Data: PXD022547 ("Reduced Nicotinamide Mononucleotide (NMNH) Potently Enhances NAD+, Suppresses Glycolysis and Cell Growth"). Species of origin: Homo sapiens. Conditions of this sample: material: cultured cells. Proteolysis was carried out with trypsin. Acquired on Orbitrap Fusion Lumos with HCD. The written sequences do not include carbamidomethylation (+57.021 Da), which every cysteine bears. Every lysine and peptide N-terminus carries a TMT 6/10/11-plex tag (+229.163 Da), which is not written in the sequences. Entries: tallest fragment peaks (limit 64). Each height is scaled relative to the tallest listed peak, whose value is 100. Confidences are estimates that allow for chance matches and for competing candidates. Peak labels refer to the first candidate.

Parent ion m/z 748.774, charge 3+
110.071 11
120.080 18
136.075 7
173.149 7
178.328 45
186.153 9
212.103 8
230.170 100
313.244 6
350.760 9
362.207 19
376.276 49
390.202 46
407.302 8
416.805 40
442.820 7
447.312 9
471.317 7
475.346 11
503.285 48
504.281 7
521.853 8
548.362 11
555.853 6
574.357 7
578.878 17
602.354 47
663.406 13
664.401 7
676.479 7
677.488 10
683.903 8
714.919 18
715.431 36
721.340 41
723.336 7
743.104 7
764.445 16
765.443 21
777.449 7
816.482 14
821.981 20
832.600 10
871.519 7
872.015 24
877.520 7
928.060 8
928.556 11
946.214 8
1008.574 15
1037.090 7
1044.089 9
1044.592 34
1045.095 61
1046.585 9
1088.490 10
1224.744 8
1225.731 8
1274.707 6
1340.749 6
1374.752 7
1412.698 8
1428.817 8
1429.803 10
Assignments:
ion	m/z
imm F	120.080
imm Y	136.075
intact tag	230.170
a1	362.207
y1	376.276
b1	390.202
y3++	416.805
y2	475.346
b2	503.285
y5++	555.853
a3	574.357
b3	602.354
y9++	714.919
b4	715.431
p-NH3+++	743.104
y10++	765.443
b5	816.482
y11++	821.981
y3	832.600
y12++	871.519
y13++	928.060
y13++ isotope	928.556
y7	1224.744
b11	1412.698
y9	1428.817
Ranking:
1. CLVLTGFGGYDKVK - high, 99%
Elemental formula: C95[13C]12H173N20[15N]3O26S
Calculated monoisotopic mass: 2243.2956 Da
Intensity explained: 53%
From protein: Synaptic vesicle membrane protein VAT-1 homolog (VAT1, Q99536)
Location: 50-63
Taxon: Homo sapiens
Precursor neutral mass: 2243.300 Da